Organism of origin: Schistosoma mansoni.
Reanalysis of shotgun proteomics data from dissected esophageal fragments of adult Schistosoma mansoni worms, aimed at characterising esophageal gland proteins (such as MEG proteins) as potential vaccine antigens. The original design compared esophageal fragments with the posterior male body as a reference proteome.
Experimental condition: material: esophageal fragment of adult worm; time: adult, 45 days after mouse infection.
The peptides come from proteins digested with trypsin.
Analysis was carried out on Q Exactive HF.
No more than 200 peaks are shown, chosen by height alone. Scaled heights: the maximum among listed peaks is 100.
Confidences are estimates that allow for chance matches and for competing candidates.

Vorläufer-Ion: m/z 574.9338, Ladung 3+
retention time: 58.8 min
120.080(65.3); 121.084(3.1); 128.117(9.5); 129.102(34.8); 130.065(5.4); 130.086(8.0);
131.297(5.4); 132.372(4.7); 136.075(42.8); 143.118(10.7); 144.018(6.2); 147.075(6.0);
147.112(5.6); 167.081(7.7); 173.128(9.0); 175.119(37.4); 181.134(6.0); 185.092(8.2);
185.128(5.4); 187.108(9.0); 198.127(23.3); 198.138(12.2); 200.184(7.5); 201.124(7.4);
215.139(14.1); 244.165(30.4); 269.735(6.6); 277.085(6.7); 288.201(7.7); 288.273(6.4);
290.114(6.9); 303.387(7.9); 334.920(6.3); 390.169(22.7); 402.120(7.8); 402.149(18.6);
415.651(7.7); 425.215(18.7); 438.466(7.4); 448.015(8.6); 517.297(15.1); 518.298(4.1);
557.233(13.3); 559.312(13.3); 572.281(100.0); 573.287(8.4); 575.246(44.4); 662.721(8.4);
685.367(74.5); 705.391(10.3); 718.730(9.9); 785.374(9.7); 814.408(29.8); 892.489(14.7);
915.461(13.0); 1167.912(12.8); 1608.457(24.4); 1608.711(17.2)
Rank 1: M(ox)ELSETTTEIFSYR, 0.99
Modified residues: oxidation on M1 | Elemental formula: C74H115N17O28S | Share of listed intensity explained: 46% | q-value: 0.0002 | Precursor neutral mass: 1721.780 Da | Residues whose order the peaks leave open: M1-E2, S4-T7, S12-Y13
Peaks accounted for: 120.08 -> Imm-F | 121.08 -> Imm-F isotope | 136.08 -> Imm-Y | 173.13 -> LS-28 internal | 175.12 -> y1 | 201.12 -> LS internal | 277.09 -> b2 | 390.17 -> b3 | 425.22 -> y3 | 572.28 -> y4 | 573.29 -> y4 isotope | 685.37 -> y5 | 814.41 -> y6 | 915.46 -> y7